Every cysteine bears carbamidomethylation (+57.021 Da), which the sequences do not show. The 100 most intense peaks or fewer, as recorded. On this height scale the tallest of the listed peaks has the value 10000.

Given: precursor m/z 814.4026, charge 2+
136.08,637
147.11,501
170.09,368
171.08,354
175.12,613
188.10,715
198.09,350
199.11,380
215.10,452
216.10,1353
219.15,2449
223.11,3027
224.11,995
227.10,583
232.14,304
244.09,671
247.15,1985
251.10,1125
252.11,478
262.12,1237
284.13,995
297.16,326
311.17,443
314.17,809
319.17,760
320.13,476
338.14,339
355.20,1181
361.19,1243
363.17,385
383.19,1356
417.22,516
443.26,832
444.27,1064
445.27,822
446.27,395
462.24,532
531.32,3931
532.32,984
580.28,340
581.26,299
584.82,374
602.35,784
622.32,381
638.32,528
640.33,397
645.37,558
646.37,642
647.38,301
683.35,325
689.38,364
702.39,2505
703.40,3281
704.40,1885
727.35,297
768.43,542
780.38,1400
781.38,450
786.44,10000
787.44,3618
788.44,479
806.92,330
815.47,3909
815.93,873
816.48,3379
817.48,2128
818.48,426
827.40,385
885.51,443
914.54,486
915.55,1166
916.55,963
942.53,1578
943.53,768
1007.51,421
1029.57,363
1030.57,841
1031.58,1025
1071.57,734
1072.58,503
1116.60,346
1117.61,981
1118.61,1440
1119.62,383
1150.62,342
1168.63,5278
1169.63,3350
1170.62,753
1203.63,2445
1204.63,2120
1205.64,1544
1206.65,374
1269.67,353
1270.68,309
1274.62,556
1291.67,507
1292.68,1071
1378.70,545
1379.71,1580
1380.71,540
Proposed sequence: SYSSSSDVLGGGLVSGR
Estimated confidence: almost certain
Formula: C67H110N20O27
Explained intensity: 18%
Bond coverage: 11 of 16
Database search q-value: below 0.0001
Source protein: Glial fibrillary acidic protein (LOC113907962, A0A6J2AXR3)
Position in protein: 13-29
Protein's organism: Zalophus californianus
Residues the ladder does not order: S1-Y2, V8-L9, G11-V14
Peak labels: 136.08 (imm(Y)), 175.12 (y1+), 223.11 (a2+), 224.11 (a2+ isotope), 232.14 (y2+), 251.10 (b2+), 252.11 (b2+ isotope), 319.17 (y3+), 320.13 (b3-H2O+), 338.14 (b3+), 645.37 (y7+), 702.39 (y8+), 914.54 (y10+), 1029.57 (y11+), 1116.60 (y12+), 1203.63 (y13+), 1204.63 (y13+ isotope), 1205.64 (y13+ 2nd isotope), 1206.65 (y13+ 3rd isotope)

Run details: The biological source of the sample is Zalophus californianus. The proteins underwent trypsin digestion. The peptides were measured on Orbitrap Fusion Lumos.